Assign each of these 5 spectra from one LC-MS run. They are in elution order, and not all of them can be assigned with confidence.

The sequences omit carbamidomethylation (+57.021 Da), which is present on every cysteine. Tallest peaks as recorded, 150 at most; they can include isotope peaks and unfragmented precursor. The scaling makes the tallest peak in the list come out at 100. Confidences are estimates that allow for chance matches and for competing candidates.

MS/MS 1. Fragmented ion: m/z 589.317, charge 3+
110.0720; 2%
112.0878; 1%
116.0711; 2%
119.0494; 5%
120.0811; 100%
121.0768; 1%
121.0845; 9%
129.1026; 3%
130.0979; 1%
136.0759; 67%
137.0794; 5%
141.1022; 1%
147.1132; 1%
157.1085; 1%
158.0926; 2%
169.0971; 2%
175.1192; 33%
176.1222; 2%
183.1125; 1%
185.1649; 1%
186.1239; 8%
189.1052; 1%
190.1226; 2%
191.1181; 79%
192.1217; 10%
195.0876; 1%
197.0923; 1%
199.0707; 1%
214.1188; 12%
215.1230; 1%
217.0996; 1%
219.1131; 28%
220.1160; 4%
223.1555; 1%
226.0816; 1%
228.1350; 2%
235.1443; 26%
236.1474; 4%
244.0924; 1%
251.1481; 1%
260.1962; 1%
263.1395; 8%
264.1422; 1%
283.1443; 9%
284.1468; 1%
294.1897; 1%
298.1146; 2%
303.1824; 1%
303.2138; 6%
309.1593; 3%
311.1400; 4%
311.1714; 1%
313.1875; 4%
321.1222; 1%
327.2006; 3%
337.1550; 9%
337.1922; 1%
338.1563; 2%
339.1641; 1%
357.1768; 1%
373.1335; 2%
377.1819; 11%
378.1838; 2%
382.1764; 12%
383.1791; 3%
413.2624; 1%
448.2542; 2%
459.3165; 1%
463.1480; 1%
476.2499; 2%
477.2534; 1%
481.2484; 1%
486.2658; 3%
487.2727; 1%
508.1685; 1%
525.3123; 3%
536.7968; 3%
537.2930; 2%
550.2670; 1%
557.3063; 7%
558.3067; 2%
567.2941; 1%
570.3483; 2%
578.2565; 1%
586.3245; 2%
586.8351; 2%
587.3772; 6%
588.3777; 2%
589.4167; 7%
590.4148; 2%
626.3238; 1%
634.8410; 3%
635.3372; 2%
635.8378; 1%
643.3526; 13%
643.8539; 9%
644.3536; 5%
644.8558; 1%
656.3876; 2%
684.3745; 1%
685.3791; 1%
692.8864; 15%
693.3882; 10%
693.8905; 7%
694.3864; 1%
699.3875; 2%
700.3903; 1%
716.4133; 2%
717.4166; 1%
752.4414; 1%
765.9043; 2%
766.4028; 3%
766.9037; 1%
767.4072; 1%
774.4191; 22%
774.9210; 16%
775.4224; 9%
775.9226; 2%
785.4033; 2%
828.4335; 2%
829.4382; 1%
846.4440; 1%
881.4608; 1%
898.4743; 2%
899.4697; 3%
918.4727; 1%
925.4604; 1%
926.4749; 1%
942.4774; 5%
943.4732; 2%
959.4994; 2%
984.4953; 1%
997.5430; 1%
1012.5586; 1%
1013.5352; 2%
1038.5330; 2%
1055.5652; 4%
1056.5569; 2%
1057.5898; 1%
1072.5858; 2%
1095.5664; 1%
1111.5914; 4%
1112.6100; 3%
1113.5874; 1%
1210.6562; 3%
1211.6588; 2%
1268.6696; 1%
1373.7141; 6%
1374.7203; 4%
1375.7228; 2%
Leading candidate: AFYVNVLNEEQRKR
Confidence: confident, 99%
Protein match: Catalase (CAT, P04040); Location: 445-458
Fragment matches:
mz,ion
112.0878,immonium R-NH3
120.0811,immonium F
121.0845,immonium F iso1
136.0759,immonium Y
137.0794,immonium Y iso1
157.1085,y1-H2O
158.0926,y1-NH3
175.1192,y1
176.1222,y1 iso1
186.1239,internal-VN-CO
191.1181,a2
192.1217,a2 iso1
214.1188,internal-VN
215.1230,internal-VN iso1
219.1131,b2
220.1160,b2 iso1
226.0816,internal-NE-H2O
228.1350,internal-LN
235.1443,internal-YV-CO
236.1474,internal-YV-CO iso1
244.0924,internal-NE
263.1395,internal-YV
264.1422,internal-YV iso1
283.1443,internal-FY-CO
284.1468,internal-FY-CO iso1
294.1897,y4^2
303.2138,y2
311.1400,internal-FY
313.1875,internal-VNV
327.2006,internal-NVL
339.1641,internal-LNE-H2O
357.1768,internal-LNE
373.1335,internal-NEE
377.1819,internal-YVN
378.1838,internal-YVN iso1
382.1764,b3
383.1791,b3 iso1
413.2624,internal-QRK
459.3165,y3
476.2499,internal-YVNV
477.2534,internal-YVNV iso1
481.2484,b4
536.7968,y8^2
570.3483,y4-NH3
578.2565,b5-NH3
587.3772,y4
588.3777,y4 iso1
634.8410,y10-NH3^2
635.3372,y10-NH3^2 iso1
635.8378,y10-NH3^2 iso2
643.3526,y10^2
643.8539,y10^2 iso1
644.3536,y10^2 iso2
644.8558,y10^2 iso3
684.3745,y11-NH3^2
692.8864,y11^2
693.3882,y11^2 iso1
693.8905,y11^2 iso2
694.3864,y11^2 iso3
699.3875,y5-NH3
700.3903,y5-NH3 iso1
716.4133,y5
717.4166,y5 iso1
765.9043,y12-NH3^2
766.4028,y12-NH3^2 iso1
766.9037,y12-NH3^2 iso2
767.4072,y12-NH3^2 iso3
774.4191,y12^2
774.9210,y12^2 iso1
775.4224,y12^2 iso2
775.9226,y12^2 iso3
828.4335,y6-NH3
829.4382,y6-NH3 iso1
942.4774,y7-NH3
943.4732,y7-NH3 iso1
959.4994,y7
1055.5652,y8-NH3
1072.5858,y8
1268.6696,y10-NH3

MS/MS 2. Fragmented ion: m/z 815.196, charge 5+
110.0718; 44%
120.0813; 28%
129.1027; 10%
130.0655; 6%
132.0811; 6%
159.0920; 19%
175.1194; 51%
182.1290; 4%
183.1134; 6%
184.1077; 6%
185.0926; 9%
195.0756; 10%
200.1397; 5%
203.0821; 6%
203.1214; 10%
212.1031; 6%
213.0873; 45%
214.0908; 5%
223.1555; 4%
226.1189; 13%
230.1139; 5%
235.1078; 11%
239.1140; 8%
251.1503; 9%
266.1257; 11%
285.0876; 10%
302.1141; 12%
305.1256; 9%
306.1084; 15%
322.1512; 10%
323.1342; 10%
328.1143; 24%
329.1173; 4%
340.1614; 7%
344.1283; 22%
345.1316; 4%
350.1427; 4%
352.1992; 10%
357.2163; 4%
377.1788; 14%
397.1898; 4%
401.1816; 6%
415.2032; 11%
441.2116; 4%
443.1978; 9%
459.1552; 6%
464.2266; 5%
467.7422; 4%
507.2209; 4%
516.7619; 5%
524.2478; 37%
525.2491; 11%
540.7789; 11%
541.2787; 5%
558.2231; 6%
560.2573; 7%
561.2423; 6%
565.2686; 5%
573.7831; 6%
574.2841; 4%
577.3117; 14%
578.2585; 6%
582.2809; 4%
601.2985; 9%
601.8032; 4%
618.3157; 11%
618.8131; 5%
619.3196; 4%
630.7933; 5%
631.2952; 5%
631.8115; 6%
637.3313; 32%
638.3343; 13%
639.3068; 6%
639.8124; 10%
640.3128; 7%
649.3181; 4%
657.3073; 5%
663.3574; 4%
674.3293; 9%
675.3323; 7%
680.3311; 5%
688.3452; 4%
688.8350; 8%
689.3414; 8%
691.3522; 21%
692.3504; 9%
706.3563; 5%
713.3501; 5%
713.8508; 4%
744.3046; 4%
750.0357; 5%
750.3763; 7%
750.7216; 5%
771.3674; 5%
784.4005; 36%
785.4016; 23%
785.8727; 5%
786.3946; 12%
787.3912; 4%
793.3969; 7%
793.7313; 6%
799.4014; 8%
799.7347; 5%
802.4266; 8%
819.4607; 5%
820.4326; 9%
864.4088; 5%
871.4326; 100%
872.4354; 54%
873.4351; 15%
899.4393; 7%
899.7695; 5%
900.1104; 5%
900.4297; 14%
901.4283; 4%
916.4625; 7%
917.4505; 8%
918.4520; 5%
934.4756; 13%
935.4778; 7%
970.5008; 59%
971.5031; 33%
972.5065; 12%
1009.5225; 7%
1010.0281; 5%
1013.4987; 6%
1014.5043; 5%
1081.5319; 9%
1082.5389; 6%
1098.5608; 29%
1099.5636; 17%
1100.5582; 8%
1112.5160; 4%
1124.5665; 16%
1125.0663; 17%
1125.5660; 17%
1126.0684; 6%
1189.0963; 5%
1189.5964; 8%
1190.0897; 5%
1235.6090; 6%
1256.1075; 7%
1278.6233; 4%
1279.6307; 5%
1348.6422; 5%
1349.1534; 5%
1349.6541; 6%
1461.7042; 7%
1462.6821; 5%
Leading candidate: (carb)-N(deam)PQTHLKDPDMVWDFWSLRPESLHQVSFLFSDR
Confidence: tentative, 50%
Next best: (carb)-NPQ(deam)THLKDPDMVWDFWSLRPESLHQVSFLFSDR - doubtful, 30%; N(deam)PQTHLK(carb)DPDMVWDFWSLRPESLHQVSFLFSDR - doubtful, 5%; another sequence or form - doubtful, 15%
These differ only in where the modification sits.
Protein match: Catalase (CAT, P04040); Location: 171-203
Fragment matches, taking the likeliest candidate:
mz,ion
110.0718,immonium H
120.0813,immonium F
159.0920,immonium W
175.1194,y1
185.0926,internal-DP-CO
212.1031,internal-QT-H2O
213.0873,internal-DP
214.0908,internal-DP iso1
223.1555,internal-HL-CO
226.1189,internal-PQ
230.1139,internal-QT
235.1078,internal-SF
239.1140,internal-TH
251.1503,internal-HL
266.1257,internal-HQ
302.1141,internal-WD
328.1143,internal-DPD
329.1173,internal-DPD iso1
344.1283,internal-PDM
345.1316,internal-PDM iso1
352.1992,internal-THL
357.2163,internal-LKD
377.1788,y3
401.1816,internal-VWD
443.1978,internal-PDMV
459.1552,internal-DPDM
464.2266,internal-PQTH
507.2209,y4-NH3
524.2478,y4
525.2491,y4 iso1
540.7789,y9-H2O^2
541.2787,y9-H2O^2 iso1
577.3117,internal-PQTHL
618.3157,y10^2
618.8131,y10^2 iso1
619.3196,y10^2 iso2
637.3313,y5
638.3343,y5 iso1
744.3046,internal-PDMVWD
784.4005,y6
785.4016,y6 iso1
871.4326,y7
872.4354,y7 iso1
873.4351,y7 iso2
970.5008,y8
971.5031,y8 iso1
972.5065,y8 iso2
1009.5225,y17^2
1010.0281,y17^2 iso1
1081.5319,y9-NH3
1082.5389,y9-NH3 iso1
1098.5608,y9
1099.5636,y9 iso1
1100.5582,y9 iso2
1235.6090,y10

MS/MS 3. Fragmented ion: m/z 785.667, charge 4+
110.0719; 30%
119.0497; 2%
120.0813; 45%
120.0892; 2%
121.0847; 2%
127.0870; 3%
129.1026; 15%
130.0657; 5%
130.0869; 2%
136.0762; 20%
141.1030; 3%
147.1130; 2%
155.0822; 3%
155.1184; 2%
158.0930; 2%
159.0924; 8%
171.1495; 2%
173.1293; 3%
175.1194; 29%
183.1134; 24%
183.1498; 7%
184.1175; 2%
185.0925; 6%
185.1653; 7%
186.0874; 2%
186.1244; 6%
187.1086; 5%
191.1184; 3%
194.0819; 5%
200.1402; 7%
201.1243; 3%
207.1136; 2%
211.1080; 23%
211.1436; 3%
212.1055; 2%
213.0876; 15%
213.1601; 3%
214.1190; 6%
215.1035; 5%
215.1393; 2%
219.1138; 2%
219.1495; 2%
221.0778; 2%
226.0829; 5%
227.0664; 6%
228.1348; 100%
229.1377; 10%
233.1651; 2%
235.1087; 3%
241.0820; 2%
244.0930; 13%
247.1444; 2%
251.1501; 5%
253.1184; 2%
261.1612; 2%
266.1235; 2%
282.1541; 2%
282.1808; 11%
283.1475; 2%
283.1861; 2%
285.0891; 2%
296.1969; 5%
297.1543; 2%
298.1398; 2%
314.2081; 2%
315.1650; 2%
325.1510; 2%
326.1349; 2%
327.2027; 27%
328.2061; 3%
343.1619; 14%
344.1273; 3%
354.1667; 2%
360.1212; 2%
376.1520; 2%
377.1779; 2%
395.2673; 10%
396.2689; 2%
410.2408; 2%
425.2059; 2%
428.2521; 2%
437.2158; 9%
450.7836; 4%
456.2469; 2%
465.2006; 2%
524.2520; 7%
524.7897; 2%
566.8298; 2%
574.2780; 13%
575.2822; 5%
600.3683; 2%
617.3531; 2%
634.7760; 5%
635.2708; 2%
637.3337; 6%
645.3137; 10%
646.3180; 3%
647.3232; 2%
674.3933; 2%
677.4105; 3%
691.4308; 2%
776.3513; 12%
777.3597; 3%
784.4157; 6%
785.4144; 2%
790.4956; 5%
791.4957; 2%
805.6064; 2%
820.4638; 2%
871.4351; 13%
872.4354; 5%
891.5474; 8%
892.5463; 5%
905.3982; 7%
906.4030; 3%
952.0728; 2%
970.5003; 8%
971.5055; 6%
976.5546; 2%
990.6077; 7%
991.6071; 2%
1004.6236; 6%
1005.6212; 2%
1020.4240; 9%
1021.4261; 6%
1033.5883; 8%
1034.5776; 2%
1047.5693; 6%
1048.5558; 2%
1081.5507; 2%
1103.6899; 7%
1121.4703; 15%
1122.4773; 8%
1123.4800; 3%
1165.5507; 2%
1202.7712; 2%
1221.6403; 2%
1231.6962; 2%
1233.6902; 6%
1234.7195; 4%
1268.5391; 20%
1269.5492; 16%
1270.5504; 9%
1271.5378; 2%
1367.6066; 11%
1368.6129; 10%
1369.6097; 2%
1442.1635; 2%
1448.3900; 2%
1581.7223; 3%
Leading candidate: LNVITVGPRGPLLVQDVVFTDEMAHFDR as its M+1 isotope
Confidence: fairly confident, 90%
Protein match: Catalase (CAT, P04040); Location: 39-66
Fragment matches:
mz,ion
110.0719,immonium H
120.0813,immonium F
121.0847,immonium F iso1
127.0870,internal-GP-CO
155.0822,internal-GP
158.0930,y1-NH3
173.1293,internal-TV-CO
175.1194,y1
183.1134,internal-TV-H2O
183.1498,internal-PL-CO
184.1175,internal-TV-H2O iso1
185.1653,internal-VI-CO
186.1244,internal-NV-CO
187.1086,internal-DV-CO
200.1402,a2
201.1243,internal-TV
211.1080,b2-NH3
211.1436,internal-PL
213.1601,internal-VI
214.1190,internal-NV
215.1035,internal-DV
215.1393,internal-IT
219.1138,y3^2
219.1495,internal-VF-CO
228.1348,b2
229.1377,b2 iso1
244.0930,internal-QD
247.1444,internal-VF
296.1969,internal-VIT-H2O
314.2081,internal-VIT
327.2027,b3
328.2061,b3 iso1
343.1619,internal-VQD
428.2521,internal-NVIT
437.2158,y3
456.2469,internal-LVQD
574.2780,y4
575.2822,y4 iso1
600.3683,b12-H2O^2
634.7760,y10^2
645.3137,y5
646.3180,y5 iso1
647.3232,y5 iso2
776.3513,y6
777.3597,y6 iso1
785.4144,p^4
905.3982,y7
906.4030,y7 iso1
1020.4240,y8
1021.4261,y8 iso1
1121.4703,y9
1122.4773,y9 iso1
1123.4800,y9 iso2
1268.5391,y10
1269.5492,y10 iso1
1270.5504,y10 iso2
1367.6066,y11
1368.6129,y11 iso1
1369.6097,y11 iso2
1581.7223,y13

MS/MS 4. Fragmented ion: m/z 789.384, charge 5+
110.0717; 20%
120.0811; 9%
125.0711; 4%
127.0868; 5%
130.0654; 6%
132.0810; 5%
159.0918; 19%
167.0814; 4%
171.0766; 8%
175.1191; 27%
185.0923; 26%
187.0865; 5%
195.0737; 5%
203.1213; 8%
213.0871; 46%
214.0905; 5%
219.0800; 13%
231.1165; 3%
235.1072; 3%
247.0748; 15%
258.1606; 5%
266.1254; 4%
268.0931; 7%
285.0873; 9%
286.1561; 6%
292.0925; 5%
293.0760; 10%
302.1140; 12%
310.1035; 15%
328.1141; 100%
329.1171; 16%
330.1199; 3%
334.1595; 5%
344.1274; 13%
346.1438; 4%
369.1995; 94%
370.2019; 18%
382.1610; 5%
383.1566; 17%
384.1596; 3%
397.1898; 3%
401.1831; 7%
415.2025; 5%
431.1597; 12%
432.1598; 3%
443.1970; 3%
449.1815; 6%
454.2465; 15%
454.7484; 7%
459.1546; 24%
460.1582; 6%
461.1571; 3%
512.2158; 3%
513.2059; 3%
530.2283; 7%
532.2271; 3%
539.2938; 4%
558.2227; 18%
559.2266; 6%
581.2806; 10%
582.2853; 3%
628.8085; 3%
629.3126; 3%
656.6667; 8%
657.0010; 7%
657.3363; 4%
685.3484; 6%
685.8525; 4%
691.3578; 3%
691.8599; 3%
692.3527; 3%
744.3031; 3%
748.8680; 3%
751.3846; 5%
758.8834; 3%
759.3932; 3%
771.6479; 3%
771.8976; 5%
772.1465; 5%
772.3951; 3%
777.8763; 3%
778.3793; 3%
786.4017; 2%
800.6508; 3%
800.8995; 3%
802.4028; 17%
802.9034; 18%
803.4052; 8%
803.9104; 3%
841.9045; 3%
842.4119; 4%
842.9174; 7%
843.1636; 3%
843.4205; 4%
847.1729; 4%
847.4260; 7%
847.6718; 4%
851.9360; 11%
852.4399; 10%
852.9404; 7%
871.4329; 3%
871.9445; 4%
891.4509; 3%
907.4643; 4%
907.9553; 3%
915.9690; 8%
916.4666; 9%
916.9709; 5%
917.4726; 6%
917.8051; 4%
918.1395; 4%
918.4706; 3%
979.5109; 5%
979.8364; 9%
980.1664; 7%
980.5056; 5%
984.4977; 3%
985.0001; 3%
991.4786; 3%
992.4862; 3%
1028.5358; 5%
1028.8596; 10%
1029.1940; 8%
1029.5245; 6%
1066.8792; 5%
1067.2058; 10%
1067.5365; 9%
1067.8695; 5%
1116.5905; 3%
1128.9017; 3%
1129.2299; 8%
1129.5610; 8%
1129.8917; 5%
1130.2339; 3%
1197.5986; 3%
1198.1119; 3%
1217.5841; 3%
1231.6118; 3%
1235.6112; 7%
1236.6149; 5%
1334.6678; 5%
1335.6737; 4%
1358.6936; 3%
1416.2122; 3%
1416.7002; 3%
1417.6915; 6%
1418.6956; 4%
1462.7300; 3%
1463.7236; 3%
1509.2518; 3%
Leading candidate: DPDMVWDFWSLRPESLHQVSFLFSDRGIPDGHR as its M+1 isotope
Confidence: fairly confident, 90%
Protein match: Catalase (CAT, P04040); Location: 178-210
Fragment matches:
mz,ion
110.0717,immonium H
120.0811,immonium F
159.0918,immonium W
175.1191,y1
185.0923,a2
195.0737,b2-H2O
203.1213,internal-MV-CO
213.0871,b2
214.0905,b2 iso1
219.0800,internal-DM-CO
231.1165,internal-MV
235.1072,internal-SF
247.0748,internal-DM
258.1606,internal-VW-CO
266.1254,internal-HQ
286.1561,internal-VW
302.1140,internal-WD
310.1035,b3-H2O
328.1141,b3
329.1171,b3 iso1
330.1199,b3 iso2
344.1274,internal-PDM
346.1438,internal-DMV
369.1995,y3
370.2019,y3 iso1
401.1831,internal-VWD
431.1597,a4
432.1598,a4 iso1
443.1970,internal-PDMV
449.1815,internal-WDF
454.2465,y8^2
454.7484,y8^2 iso1
459.1546,b4
460.1582,b4 iso1
461.1571,b4 iso2
530.2283,a5
558.2227,b5
559.2266,b5 iso1
581.2806,y5
582.2853,y5 iso1
628.8085,y11^2
629.3126,y11^2 iso1
656.6667,y17^3
657.0010,y17^3 iso1
657.3363,y17^3 iso2
685.3484,y12^2
685.8525,y12^2 iso1
744.3031,b6
751.3846,y7
758.8834,y13^2
802.4028,y14^2
802.9034,y14^2 iso1
803.4052,y14^2 iso2
803.9104,y14^2 iso3
851.9360,y15^2
852.4399,y15^2 iso1
852.9404,y15^2 iso2
915.9690,y16^2
916.4666,y16^2 iso1
916.9709,y16^2 iso2
917.4726,y16^2 iso3
979.5109,y25^3
984.4977,y17^2
985.0001,y17^2 iso1
1128.9017,y28^3
1129.2299,y28^3 iso1
1129.5610,y28^3 iso2
1129.8917,y28^3 iso3
1197.5986,y21^2

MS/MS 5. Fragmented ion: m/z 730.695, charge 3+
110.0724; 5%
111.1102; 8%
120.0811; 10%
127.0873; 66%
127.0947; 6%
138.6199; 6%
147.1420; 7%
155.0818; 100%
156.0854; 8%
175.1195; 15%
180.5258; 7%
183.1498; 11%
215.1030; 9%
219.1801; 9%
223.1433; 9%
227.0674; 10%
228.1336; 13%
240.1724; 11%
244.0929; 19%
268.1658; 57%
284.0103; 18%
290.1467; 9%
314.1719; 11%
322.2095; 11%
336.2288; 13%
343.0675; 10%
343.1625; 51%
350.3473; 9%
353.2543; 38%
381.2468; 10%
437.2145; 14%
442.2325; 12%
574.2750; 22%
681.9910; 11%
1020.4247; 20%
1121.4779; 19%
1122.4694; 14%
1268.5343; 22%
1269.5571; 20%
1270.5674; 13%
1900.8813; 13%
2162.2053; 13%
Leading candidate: GPLLVQDVVFTDEMAHFDR as its M+1 isotope
Confidence: fairly confident, 90%
Protein match: Catalase (CAT, P04040); Location: 48-66
Fragment matches:
mz,ion
110.0724,immonium H
120.0811,immonium F
127.0873,a2
155.0818,b2
156.0854,b2 iso1
175.1195,y1
215.1030,internal-DV
228.1336,internal-VQ
240.1724,a3
244.0929,internal-QD
268.1658,b3
290.1467,y2
314.1719,internal-DVV
343.1625,internal-VQD
353.2543,a4
381.2468,b4
437.2145,y3
442.2325,internal-VQDV
574.2750,y4
1020.4247,y8
1121.4779,y9
1268.5343,y10

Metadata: Sample source (organism): Homo sapiens. Proteins were subjected to digestion with trypsin. The technique used to fragment the peptides was HCD.